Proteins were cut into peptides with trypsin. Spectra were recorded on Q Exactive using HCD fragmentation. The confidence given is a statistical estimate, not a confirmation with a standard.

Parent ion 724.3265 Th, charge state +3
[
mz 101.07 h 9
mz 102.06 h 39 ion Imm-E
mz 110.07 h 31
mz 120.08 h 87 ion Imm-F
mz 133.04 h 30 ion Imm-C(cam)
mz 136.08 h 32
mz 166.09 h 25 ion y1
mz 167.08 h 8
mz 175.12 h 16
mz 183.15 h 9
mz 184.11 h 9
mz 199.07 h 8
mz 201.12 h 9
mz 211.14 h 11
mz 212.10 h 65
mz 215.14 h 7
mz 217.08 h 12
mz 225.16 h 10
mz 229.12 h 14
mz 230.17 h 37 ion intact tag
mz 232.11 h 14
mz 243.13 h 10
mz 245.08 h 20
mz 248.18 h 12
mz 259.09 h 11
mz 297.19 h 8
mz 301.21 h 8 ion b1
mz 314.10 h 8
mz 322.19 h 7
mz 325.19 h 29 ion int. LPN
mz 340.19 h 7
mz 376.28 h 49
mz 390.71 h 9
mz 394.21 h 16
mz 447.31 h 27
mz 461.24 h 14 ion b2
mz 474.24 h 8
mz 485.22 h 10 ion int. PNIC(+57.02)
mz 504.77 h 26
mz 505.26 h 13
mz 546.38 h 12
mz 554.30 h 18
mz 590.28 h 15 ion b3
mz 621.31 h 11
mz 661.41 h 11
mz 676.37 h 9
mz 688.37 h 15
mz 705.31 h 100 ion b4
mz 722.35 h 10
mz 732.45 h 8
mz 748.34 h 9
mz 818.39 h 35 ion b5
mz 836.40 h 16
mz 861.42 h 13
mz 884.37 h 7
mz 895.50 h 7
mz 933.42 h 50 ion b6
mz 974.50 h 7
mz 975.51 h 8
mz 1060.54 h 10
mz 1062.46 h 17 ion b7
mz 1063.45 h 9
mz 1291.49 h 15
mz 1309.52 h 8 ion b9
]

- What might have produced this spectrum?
  (+229.16)-AC(+57.02)EDIDEC(+57.02)SLPNIC(+57.02)VF, probability 0.99